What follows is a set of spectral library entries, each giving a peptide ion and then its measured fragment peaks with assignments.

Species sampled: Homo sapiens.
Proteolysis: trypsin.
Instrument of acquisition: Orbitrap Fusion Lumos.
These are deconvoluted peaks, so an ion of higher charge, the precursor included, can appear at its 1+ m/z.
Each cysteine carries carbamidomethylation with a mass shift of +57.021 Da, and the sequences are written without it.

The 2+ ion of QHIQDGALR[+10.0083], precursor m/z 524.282
110.071:7 "immonium H"
129.102:9
137.116:10
147.113:4
155.127:11
157.134:5
173.092:4
175.119:5
185.127:10 "y1"
201.087:4
223.155:4
245.077:5
248.114:6 "b2-H2O"
249.098:17 "b2-NH3"
256.165:4
266.125:4 "b2"
266.159:9
282.180:31
284.170:9
298.104:9
298.140:6
322.622:4
379.209:6 "b3"
397.209:4
419.210:6
426.270:7 "y4"
431.886:4
433.207:6
460.255:4 "y8(2+)"
467.736:5
472.247:7
506.236:11
516.273:18
521.269:7
541.297:7 "y5"
547.251:8
620.279:6
634.353:12
644.264:5
646.810:4
652.330:13 "y6-NH3"
661.294:21
667.839:5
668.358:14
669.357:28 "y6"
732.331:14
733.420:12
737.418:6
747.405:4
765.413:22 "y7-NH3"
782.440:25 "y7"
796.430:7
803.370:6
805.417:14
837.410:5
847.429:10
864.369:12
894.457:16
1011.382:7
1012.529:6
1028.403:13
1029.546:100
1030.394:7
1046.429:48
Estimated probability: 0.99

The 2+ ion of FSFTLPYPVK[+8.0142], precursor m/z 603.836
110.071:5
115.037:5
120.081:46 "immonium F"
136.076:13 "immonium Y"
178.253:12
184.072:3
185.127:3
185.165:35
199.180:2
201.123:2
207.113:16 "a2"
213.160:19
235.108:11 "b2"
249.123:5
261.123:3
276.249:2
284.159:2
312.543:2
314.076:3
333.238:2 "y3-H2O"
344.197:3
351.248:25 "y3"
353.190:100
363.546:2
364.167:5 "b3-H2O"
391.116:3
411.177:2
411.693:5
439.337:2
439.719:4
458.726:2
483.225:4 "b4"
490.692:3
514.311:2 "y4"
515.325:2
534.782:2
538.747:3
554.267:3
591.305:3
595.302:4
610.226:5
611.365:45 "y5"
663.255:4
664.339:3
681.267:3
709.046:3
724.450:20 "y6"
779.438:3
794.388:3
820.343:6
822.381:10
825.496:26 "y7"
864.332:13
882.341:16
893.420:9
894.363:3
972.566:35 "y8"
981.406:4
1032.491:4
1059.597:21 "y9"
1076.485:12
1094.495:12
1108.465:8
1205.598:88
Estimated probability: 0.99

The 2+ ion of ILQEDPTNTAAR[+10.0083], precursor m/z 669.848
115.036:2
129.102:4
142.480:2
155.127:2
175.119:3
178.252:5
185.128:5 "y1"
199.181:16 "a2"
227.175:7 "b2"
230.113:2 "QE-CO internal"
241.082:2
242.151:4 "LQ internal"
256.165:3 "y2"
258.109:3 "QE internal"
266.160:4
272.173:2
274.123:11
284.170:14
314.171:2
337.368:2
353.218:16
355.235:6 "b3"
356.110:3
359.027:5
359.212:7
361.028:3
370.700:7 "y7(2+)"
373.136:6 "QED internal"
385.209:4
387.207:7
397.255:8
403.168:3
431.089:2
440.252:2
445.214:2
468.293:9
473.050:2
484.274:3 "b4"
486.215:3
488.255:4
516.251:13
539.331:4
540.623:2
542.165:3
542.295:2 "y5"
588.730:2
613.310:5 "y11(2+)"
640.828:3
652.362:4
660.824:2
674.941:2
740.396:59 "y7"
812.466:4
855.425:23 "y8"
967.459:2
984.462:52 "y9"
986.445:4
1024.390:2
1041.226:2
1094.515:26 "y10-H2O"
1095.500:4 "y10-NH3"
1096.485:5
1112.526:40 "y10"
1337.670:100
Estimated probability: 0.99

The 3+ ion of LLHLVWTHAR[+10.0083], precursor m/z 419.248
110.071:53 "immonium H"
120.081:84
129.102:26
130.065:20
130.086:9
136.076:38
137.116:8
143.118:18
147.113:9
149.023:20
155.081:13
155.127:9
159.092:28 "immonium W"
165.102:8
166.086:10
169.133:14
173.129:9
175.119:32
178.252:11
185.127:25 "y1"
185.165:20
197.115:13 "y3(2+)"
199.180:33 "a2"
201.123:14
217.136:11
223.155:36
234.124:9
251.068:9
251.150:68
256.164:22 "y2"
288.203:9
293.136:8
309.114:15
332.209:8
348.972:25
350.218:8 "HLV internal"
364.234:27 "b3"
389.217:10
393.224:38 "y3"
400.985:24
428.262:31
435.271:16
436.274:19
477.320:11 "b4"
494.271:46 "y4"
526.273:30
536.319:27
537.322:52
561.362:11
591.291:26
592.389:8
624.320:22
635.388:8
636.392:26
645.347:9
667.390:25
673.341:16
680.352:100 "y5"
723.333:19
779.419:98 "y6"
836.409:9
892.504:59 "y7"
1029.563:58 "y8"
1055.528:27
Estimated probability: 0.99

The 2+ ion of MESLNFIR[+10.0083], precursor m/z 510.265
110.071:8
120.081:3 "immonium F"
127.087:1
129.103:2
136.076:16
137.116:2
147.113:3
155.081:3
157.133:2
170.064:1
173.128:19 "SL-CO internal"
181.097:3
185.127:7 "y1"
188.074:9
200.103:5
201.123:5 "SL internal"
207.112:3
215.085:1
216.097:2
233.095:23 "a2"
235.108:3
258.143:1
261.090:16 "b2"
292.130:3
298.212:2 "y2"
313.114:1
330.113:2 "b3-H2O"
348.122:4 "b3"
356.613:1
384.008:1
410.750:2
445.280:5 "y3"
462.778:1
482.259:7
487.325:1
492.751:1
501.258:2 "parent-H2O(2+)"
558.326:1
559.324:16 "y4"
562.265:1
567.360:2
570.292:1
600.412:1
657.430:26
672.405:16 "y5"
683.395:2
703.382:1
741.423:1 "y6-H2O"
758.437:2
759.439:100 "y6"
786.484:2
811.429:3
820.493:12
836.452:2
870.469:4 "y7-H2O"
888.481:29 "y7"
891.526:4
975.060:1
993.609:1
1000.403:1
1019.500:29
1236.707:10
1327.630:7
1347.745:9
Estimated probability: 0.99

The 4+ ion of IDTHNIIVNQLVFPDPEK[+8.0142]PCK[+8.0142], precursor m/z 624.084
115.036:2
120.081:7 "immonium F"
129.102:3
136.075:4
147.113:3
159.092:2
185.128:2
185.165:3
199.181:2
200.139:2
213.160:3
219.149:3
221.084:5
225.042:2
227.048:4
228.134:2
239.095:10
242.149:3
243.109:3
243.134:3
295.103:13
314.171:2
332.103:4
356.194:2 "NQL internal"
369.122:10
387.711:4 "y6(2+)"
412.211:2 "y3"
445.188:3
511.251:2
574.805:5 "b10(2+)"
581.270:3 "b5"
596.340:3
622.307:2
638.351:9 "y16(3+)"
666.356:4 "a6"
694.352:11 "b6"
703.361:2
732.423:4
737.895:3
766.332:4
774.416:7 "y6"
777.389:2
794.432:3 "b14-NH3(2+)"
803.460:14
807.436:11 "b7"
835.407:2
904.542:3
906.510:10 "b8"
915.483:4
986.496:37 "y8"
995.419:3
999.531:11
1020.544:3 "b9"
1133.564:25 "y9"
1141.522:100
1148.593:2
1232.633:10 "y10"
1246.636:19
1246.745:5
1247.978:53
1345.714:6 "y11"
1644.731:7
1826.754:7
1869.796:65
Estimated probability: 0.99